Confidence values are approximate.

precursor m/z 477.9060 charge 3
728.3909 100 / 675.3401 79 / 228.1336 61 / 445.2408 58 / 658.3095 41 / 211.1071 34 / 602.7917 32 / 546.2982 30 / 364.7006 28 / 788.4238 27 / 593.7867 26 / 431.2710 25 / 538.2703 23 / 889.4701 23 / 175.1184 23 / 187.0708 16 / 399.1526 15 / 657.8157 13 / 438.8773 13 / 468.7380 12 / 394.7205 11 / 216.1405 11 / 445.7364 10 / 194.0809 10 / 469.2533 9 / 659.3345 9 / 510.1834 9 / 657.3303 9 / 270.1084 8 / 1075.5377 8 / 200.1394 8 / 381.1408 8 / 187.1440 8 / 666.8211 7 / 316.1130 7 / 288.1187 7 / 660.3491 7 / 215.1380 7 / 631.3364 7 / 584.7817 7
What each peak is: y1 +R = 175.1184, y4 +GAK = 431.2710, y4++ = 216.1405, y5 +D = 546.2982, y6 +E = 675.3401, y7 +I = 788.4238, y8 +T = 889.4701, y8++ = 445.2408, y10 +GE = 1075.5377, y10++ = 538.2703, y11++ +E = 602.7917, y12++ +Q = 666.8211, b2 +VQ = 228.1336, y6-H2O = 657.3303, y6-NH3 = 658.3095, y11-H2O++ = 593.7867, y12-H2O++ = 657.8157, b2-NH3 = 211.1071, a2 = 200.1394, internal EG = 187.0708, internal TI-CO = 187.1440, internal TI = 215.1380, internal GET-H2O = 270.1084, internal GET = 288.1187, internal EGE = 316.1130
Call: VQEGETIEDGAKR
Certainty: firm
Runners-up: none found
Molecular formula: C58H98N18O24; Precursor mass error: -2.8 ppm; Share of listed intensity explained: 70%; Precursor neutral mass: 1430.696 Da; Order not shown by the fragments: G4-E5, G10-K12

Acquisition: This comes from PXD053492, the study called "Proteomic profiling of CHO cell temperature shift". Material from Cricetulus griseus was analysed. The sample: strain: CHO-K1 (monoclonal antibody producing); material: cells; medium: SFM-II; treatment: 37 °C (no shift). The protease here was trypsin. MS instrument: Orbitrap Eclipse | fragmentation: HCD.